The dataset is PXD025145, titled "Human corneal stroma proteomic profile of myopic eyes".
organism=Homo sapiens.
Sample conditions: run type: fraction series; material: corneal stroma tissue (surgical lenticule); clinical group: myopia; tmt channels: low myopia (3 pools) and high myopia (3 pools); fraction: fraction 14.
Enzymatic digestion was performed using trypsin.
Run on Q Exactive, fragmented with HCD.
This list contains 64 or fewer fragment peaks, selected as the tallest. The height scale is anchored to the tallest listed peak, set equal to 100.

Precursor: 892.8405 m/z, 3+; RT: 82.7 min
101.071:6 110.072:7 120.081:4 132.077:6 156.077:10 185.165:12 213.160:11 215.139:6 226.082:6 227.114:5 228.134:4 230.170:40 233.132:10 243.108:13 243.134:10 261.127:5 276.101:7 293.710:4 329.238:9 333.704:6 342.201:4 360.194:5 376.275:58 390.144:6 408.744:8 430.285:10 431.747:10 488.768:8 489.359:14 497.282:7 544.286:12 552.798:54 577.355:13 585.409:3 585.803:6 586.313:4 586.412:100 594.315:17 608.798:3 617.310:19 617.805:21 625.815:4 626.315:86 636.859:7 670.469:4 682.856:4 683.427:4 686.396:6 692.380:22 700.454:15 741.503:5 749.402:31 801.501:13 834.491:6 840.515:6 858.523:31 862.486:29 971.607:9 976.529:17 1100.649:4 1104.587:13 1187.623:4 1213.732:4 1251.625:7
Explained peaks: 376.275 y1; 489.359 y2; 586.412 y3; 293.710 y3²⁺; 700.454 y4; 801.501 y5; 858.523 y6; 971.607 y7; 1100.649 y8; 1213.732 y9; 329.238 b1; 430.285 b2; 577.355 b3; 692.380 b4; 749.402 b5; 862.486 b6; 976.529 b7; 1104.587 b8; 1251.625 b9; 683.427 y4-NH3; 840.515 y6-H2O; 1187.623 b9-CH4SO; 834.491 a6; 185.165 int. IV-CO; 213.160 int. IV; 215.139 int. IE-CO; 228.134 int. LN; 233.132 int. M[+15.9949]I-CO; 243.108 int. NQ; 243.134 int. IE; 261.127 int. M[+15.9949]I; 276.101 int. QM[+15.9949]; 342.201 int. VIE; 360.194 int. M[+15.9949]IV; 390.144 int. NQM[+15.9949]; 101.071 imm. Q; 120.081 imm. F; 230.170 cleaved tag
Possible peptides:
1. [+229.1629]-VTFN[+0.9840]GLNQM[+15.9949]IVIELGTNPLK[+229.1629] (near certain, 99%)
PTMs: a TMT 6/10/11-plex tag on the N-terminus, deamidation on N4, oxidation on M9 and a TMT 6/10/11-plex tag on K20
Molecular formula: C115[13C]8H204N26[15N]2O35S
Calculated mass: 2675.4974 Da
Bond coverage: 18 of 19
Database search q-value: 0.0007
Protein: Decorin (DCN, P07585)
Protein's organism: Homo sapiens
Measured neutral mass: 2675.500 Da
Residues whose order the peaks leave open: I10-V11